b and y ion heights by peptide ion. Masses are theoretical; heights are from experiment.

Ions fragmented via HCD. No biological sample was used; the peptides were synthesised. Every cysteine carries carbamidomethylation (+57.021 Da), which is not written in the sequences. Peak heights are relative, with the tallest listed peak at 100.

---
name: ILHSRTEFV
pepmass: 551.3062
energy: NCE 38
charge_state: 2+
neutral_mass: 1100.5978
ms2:
  - {productMz: 118.086, relInt: 12, annotation: "y1"}
  - {productMz: 227.175, relInt: 5, annotation: "b2"}
  - {productMz: 265.155, relInt: 10, annotation: "y2"}
  - {productMz: 364.234, relInt: 11, annotation: "b3"}
  - {productMz: 419.233, relInt: 5, annotation: "b7++"}
  - {productMz: 438.222, relInt: 64, annotation: "y7++"}
  - {productMz: 494.764, relInt: 7, annotation: "y8++"}
  - {productMz: 607.367, relInt: 1, annotation: "b5"}
  - {productMz: 651.346, relInt: 9, annotation: "y5"}
  - {productMz: 738.378, relInt: 100, annotation: "y6"}
  - {productMz: 837.458, relInt: 15, annotation: "b7"}
  - {productMz: 875.437, relInt: 98, annotation: "y7"}
  - {productMz: 984.526, relInt: 2, annotation: "b8"}
  - {productMz: 988.521, relInt: 20, annotation: "y8"}

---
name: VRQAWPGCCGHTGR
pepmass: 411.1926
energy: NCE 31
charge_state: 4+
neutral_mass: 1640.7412
ms2:
  - {productMz: 175.119, relInt: 26, annotation: "y1"}
  - {productMz: 232.140, relInt: 10, annotation: "y2"}
  - {productMz: 256.177, relInt: 10, annotation: "b2"}
  - {productMz: 321.180, relInt: 13, annotation: "b5++"}
  - {productMz: 333.188, relInt: 11, annotation: "y3"}
  - {productMz: 334.473, relInt: 24, annotation: "y9+++"}
  - {productMz: 384.235, relInt: 23, annotation: "b3"}
  - {productMz: 424.169, relInt: 13, annotation: "y7++"}
  - {productMz: 452.679, relInt: 31, annotation: "y8++"}
  - {productMz: 455.272, relInt: 88, annotation: "b4"}
  - {productMz: 470.247, relInt: 14, annotation: "y4"}
  - {productMz: 501.206, relInt: 100, annotation: "y9++"}
  - {productMz: 527.268, relInt: 33, annotation: "y5"}
  - {productMz: 641.352, relInt: 25, annotation: "b5"}
  - {productMz: 687.299, relInt: 33, annotation: "y6"}
  - {productMz: 847.330, relInt: 12, annotation: "y7"}
  - {productMz: 904.351, relInt: 33, annotation: "y8"}

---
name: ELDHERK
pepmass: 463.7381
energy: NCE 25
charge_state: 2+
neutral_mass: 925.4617
ms2:
  - {productMz: 147.113, relInt: 45, annotation: "y1"}
  - {productMz: 285.161, relInt: 100, annotation: "y4++"}
  - {productMz: 303.214, relInt: 40, annotation: "y2"}
  - {productMz: 342.675, relInt: 65, annotation: "y5++"}
  - {productMz: 390.685, relInt: 79, annotation: "b6++"}
  - {productMz: 399.217, relInt: 59, annotation: "y6++"}
  - {productMz: 432.257, relInt: 32, annotation: "y3"}
  - {productMz: 569.315, relInt: 49, annotation: "y4"}
  - {productMz: 624.262, relInt: 12, annotation: "b5"}
  - {productMz: 684.342, relInt: 70, annotation: "y5"}

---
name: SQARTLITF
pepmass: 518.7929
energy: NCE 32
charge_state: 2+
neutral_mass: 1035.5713
ms2:
  - {productMz: 166.086, relInt: 54, annotation: "y1"}
  - {productMz: 216.098, relInt: 8, annotation: "b2"}
  - {productMz: 267.134, relInt: 67, annotation: "y2"}
  - {productMz: 272.646, relInt: 1, annotation: "b5++"}
  - {productMz: 287.135, relInt: 1, annotation: "b3"}
  - {productMz: 329.188, relInt: 5, annotation: "b6++"}
  - {productMz: 380.218, relInt: 1, annotation: "y3"}
  - {productMz: 385.730, relInt: 1, annotation: "b7++"}
  - {productMz: 436.253, relInt: 7, annotation: "b8++"}
  - {productMz: 443.236, relInt: 5, annotation: "b4"}
  - {productMz: 544.284, relInt: 7, annotation: "b5"}
  - {productMz: 657.368, relInt: 56, annotation: "b6"}
  - {productMz: 750.451, relInt: 2, annotation: "y6"}
  - {productMz: 770.452, relInt: 100, annotation: "b7"}
  - {productMz: 821.488, relInt: 17, annotation: "y7"}
  - {productMz: 871.500, relInt: 28, annotation: "b8"}

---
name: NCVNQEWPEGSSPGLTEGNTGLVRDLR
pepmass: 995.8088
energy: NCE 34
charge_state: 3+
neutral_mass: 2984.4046
ms2:
  - {productMz: 175.119, relInt: 16, annotation: "y1"}
  - {productMz: 275.081, relInt: 44, annotation: "b2"}
  - {productMz: 288.203, relInt: 100, annotation: "y2"}
  - {productMz: 374.149, relInt: 23, annotation: "b3"}
  - {productMz: 403.230, relInt: 4, annotation: "y3"}
  - {productMz: 488.192, relInt: 5, annotation: "b4"}
  - {productMz: 550.812, relInt: 5, annotation: "y10++"}
  - {productMz: 559.331, relInt: 2, annotation: "y4"}
  - {productMz: 616.251, relInt: 5, annotation: "b5"}
  - {productMz: 665.857, relInt: 2, annotation: "y12++"}
  - {productMz: 722.399, relInt: 1, annotation: "y13++"}
  - {productMz: 745.293, relInt: 4, annotation: "b6"}
  - {productMz: 799.436, relInt: 16, annotation: "y15++"}
  - {productMz: 828.505, relInt: 1, annotation: "y7"}
  - {productMz: 842.952, relInt: 6, annotation: "y16++"}
  - {productMz: 886.469, relInt: 2, annotation: "y17++"}
  - {productMz: 914.979, relInt: 21, annotation: "y18++"}
  - {productMz: 929.553, relInt: 1, annotation: "y8"}
  - {productMz: 979.500, relInt: 5, annotation: "y19++"}
  - {productMz: 1028.027, relInt: 69, annotation: "y20++"}
  - {productMz: 1100.617, relInt: 5, annotation: "y10"}
  - {productMz: 1121.067, relInt: 25, annotation: "y21++"}
  - {productMz: 1185.588, relInt: 9, annotation: "y22++"}
  - {productMz: 1249.617, relInt: 3, annotation: "y23++"}
  - {productMz: 1306.639, relInt: 11, annotation: "y24++"}
  - {productMz: 1330.707, relInt: 1, annotation: "y12"}
  - {productMz: 1356.173, relInt: 4, annotation: "y25++"}
  - {productMz: 1500.813, relInt: 1, annotation: "y14"}
  - {productMz: 1597.866, relInt: 2, annotation: "y15"}

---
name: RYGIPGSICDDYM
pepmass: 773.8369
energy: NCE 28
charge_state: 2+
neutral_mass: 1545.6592
ms2:
  - {productMz: 150.058, relInt: 8, annotation: "y1"}
  - {productMz: 313.122, relInt: 14, annotation: "y2"}
  - {productMz: 320.172, relInt: 2, annotation: "b2"}
  - {productMz: 377.193, relInt: 3, annotation: "b3"}
  - {productMz: 422.737, relInt: 1, annotation: "b8++"}
  - {productMz: 428.149, relInt: 1, annotation: "y3"}
  - {productMz: 490.277, relInt: 100, annotation: "b4"}
  - {productMz: 502.753, relInt: 1, annotation: "b9++"}
  - {productMz: 543.176, relInt: 1, annotation: "y4"}
  - {productMz: 587.330, relInt: 1, annotation: "b5"}
  - {productMz: 617.780, relInt: 3, annotation: "b11++"}
  - {productMz: 644.352, relInt: 3, annotation: "b6"}
  - {productMz: 699.311, relInt: 9, annotation: "b12++"}
  - {productMz: 703.206, relInt: 5, annotation: "y5"}
  - {productMz: 731.383, relInt: 8, annotation: "b7"}
  - {productMz: 816.290, relInt: 1, annotation: "y6"}
  - {productMz: 844.468, relInt: 22, annotation: "b8"}
  - {productMz: 1004.498, relInt: 7, annotation: "b9"}
  - {productMz: 1057.396, relInt: 40, annotation: "y9"}
  - {productMz: 1119.525, relInt: 6, annotation: "b10"}
  - {productMz: 1234.552, relInt: 38, annotation: "b11"}
  - {productMz: 1397.615, relInt: 6, annotation: "b12"}